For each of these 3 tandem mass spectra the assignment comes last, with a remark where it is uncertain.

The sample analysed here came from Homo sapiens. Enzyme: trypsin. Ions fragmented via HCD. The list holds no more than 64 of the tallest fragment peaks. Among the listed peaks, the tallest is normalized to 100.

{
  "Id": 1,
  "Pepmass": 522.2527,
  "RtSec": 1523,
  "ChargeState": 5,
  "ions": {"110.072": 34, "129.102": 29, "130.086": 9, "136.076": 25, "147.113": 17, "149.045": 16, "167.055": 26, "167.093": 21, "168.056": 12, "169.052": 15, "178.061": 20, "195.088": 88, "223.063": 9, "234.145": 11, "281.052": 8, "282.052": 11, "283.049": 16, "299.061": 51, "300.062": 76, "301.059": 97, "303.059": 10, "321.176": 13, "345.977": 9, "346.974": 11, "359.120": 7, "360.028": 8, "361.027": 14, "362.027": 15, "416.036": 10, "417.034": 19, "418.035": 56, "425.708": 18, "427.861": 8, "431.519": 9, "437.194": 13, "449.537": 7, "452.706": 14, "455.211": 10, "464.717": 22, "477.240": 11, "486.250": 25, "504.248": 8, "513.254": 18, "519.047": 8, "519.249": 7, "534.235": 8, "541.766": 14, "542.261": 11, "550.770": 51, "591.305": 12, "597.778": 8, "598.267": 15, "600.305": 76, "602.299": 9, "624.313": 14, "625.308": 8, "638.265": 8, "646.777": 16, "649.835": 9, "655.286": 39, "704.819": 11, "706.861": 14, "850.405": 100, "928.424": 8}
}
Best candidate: N[Deamidated]SHQNKGHYQNVVEVREEHSSK (40%) or NSHQN[Deamidated]KGHYQNVVEVREEHSSK (30%) or NSHQ[Deamidated]NKGHYQNVVEVREEHSSK (20%)
These differ only in where the modification sits.
Protein match: Semenogelin-1 (SEMG1, P04279)
Ions assigned, assuming the first:
600.305 y10(2+)
550.770 y9(2+)
655.286 b11(2+)
110.072 immonium H
129.102 y1-H2O
136.076 immonium Y
486.250 y8(2+)
147.113 y1
646.777 b11-NH3(2+)
598.267 b10(2+)
706.861 y12(2+)
541.766 y9-H2O(2+)
452.706 b8(2+)
321.176 y3
437.194 b11(3+)
591.305 y10-H2O(2+)
542.261 y9-NH3(2+)
234.145 y2
704.819 b12(2+)
477.240 y8-H2O(2+)
649.835 y11(2+)
130.086 y1-NH3
534.235 b9(2+)

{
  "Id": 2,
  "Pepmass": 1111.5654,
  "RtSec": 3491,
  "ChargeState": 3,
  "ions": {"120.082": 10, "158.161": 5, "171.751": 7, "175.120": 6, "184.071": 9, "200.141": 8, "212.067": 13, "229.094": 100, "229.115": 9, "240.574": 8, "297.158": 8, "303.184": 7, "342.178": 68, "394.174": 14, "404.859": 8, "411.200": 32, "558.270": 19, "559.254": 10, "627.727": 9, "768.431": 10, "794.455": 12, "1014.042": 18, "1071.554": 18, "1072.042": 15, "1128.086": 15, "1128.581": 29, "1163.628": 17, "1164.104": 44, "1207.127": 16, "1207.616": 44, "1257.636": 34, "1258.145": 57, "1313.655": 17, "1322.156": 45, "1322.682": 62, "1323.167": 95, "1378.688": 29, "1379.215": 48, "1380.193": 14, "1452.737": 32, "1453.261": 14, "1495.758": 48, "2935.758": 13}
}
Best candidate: NNLSFIETSALDSTNVEEAFKNILTEIYR selected as M+1 (50%) or NNLSFIETSALDSTN[Deamidated]VEEAFKNILTEIYR (20%) or NNLSFIETSALDSTNVEEAFKN[Deamidated]ILTEIYR (20%)
Protein match: Ras-related protein Rab-11B (RAB11B, Q15907)
Ions assigned, assuming the first:
229.094 b2
342.178 b3
1258.145 y22(2+) isotope
1495.758 y26(2+)
1322.156 y23(2+)
1257.636 y22(2+)
411.200 b4-H2O
1128.581 y19(2+) isotope
1378.688 y24(2+)
558.270 b5-H2O
1071.554 y18(2+)
1014.042 y17(2+)
1313.655 y23-NH3(2+)
1207.127 y21(2+)
1128.086 y19(2+)
212.067 b2-NH3
794.455 y6
120.082 immonium F
559.254 b5-NH3
175.120 y1

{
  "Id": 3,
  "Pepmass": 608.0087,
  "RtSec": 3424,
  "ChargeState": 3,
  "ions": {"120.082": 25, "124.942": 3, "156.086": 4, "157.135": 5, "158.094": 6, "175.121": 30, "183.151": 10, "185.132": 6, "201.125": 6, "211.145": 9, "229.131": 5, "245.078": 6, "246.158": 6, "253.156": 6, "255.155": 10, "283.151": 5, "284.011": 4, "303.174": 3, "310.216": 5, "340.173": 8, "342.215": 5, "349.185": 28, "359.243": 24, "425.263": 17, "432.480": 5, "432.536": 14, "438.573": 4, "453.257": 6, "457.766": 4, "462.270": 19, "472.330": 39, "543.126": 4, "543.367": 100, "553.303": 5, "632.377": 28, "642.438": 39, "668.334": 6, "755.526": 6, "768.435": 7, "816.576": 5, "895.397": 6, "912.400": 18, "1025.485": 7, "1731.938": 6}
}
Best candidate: [Acetyl]-LPIVNEDDELVAIIAR (99%)
Cleavages seen: 8 of 15; Protein match: Inosine-5'-monophosphate dehydrogenase 2 (IMPDH2, P12268)
Ions assigned:
543.367 y5
472.330 y4
642.438 y6
175.121 y1
359.243 y3
183.151 PI-CO internal
211.145 PI internal
253.156 b2
246.158 y2
245.078 ED internal
755.526 y7
158.094 y1-NH3
185.132 AI internal
668.334 PIVNED internal
553.303 PIVNE internal
310.216 PIV internal
157.135 AI-CO internal
229.131 y2-NH3
342.215 y3-NH3